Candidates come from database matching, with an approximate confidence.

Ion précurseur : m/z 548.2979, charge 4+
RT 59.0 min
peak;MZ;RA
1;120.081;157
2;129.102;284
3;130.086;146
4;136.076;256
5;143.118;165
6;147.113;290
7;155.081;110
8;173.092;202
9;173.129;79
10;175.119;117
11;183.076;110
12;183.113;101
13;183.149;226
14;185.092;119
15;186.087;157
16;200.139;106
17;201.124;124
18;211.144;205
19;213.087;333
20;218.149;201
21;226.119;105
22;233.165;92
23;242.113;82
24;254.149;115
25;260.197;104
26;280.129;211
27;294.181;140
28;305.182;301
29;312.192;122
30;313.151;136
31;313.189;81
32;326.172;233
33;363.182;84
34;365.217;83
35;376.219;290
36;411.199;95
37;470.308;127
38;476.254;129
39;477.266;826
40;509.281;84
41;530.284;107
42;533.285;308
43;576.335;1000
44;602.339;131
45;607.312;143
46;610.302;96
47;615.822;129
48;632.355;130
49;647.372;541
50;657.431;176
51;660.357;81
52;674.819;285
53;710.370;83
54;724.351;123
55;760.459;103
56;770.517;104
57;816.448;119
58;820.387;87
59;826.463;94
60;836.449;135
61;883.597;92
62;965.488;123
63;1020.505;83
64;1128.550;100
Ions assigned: 147.113 = y1, 218.149 = y2, 305.182 = y3, 376.219 = y4, 477.266 = y5, 576.335 = y6, 647.372 = y7, 760.459 = y8, 129.102 = y1-H2O, 130.086 = y1-NH3, 200.139 = y2-H2O, 201.124 = y2-NH3, 183.076 = b2-H2O, 280.129 = b3-H2O, 836.449 = b8-H2O, 965.488 = b9-H2O, 1128.550 = b10-H2O, 173.092 = a2, 183.149 = internal PL-CO, 186.087 = internal AN, 211.144 = internal PL, 294.181 = internal PLT-H2O, 312.192 = internal PLT, 136.076 = imm Y
Proposed sequence: EAPLTVDKEYVANLAVTASAK
Match confidence: strong
Other possibilities: none found
Modifications: none; Elemental formula: C97H160N24O33; Calculated mass: 2189.1580 Da; Precursor mass error: +2.1 ppm; Intensity explained: 55%; Bonds covered: 8 of 20; Precursor neutral mass: 2189.162 Da; Stretches of unproven order: E1-N13

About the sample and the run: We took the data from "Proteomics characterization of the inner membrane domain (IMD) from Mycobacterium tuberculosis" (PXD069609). The sample was prepared from Mycobacterium tuberculosis TBR27. The sample: material: inner membrane domain fraction; medium: Middlebrook 7H9 with OADC. The enzyme used for digestion was trypsin. Data acquired on Q Exactive.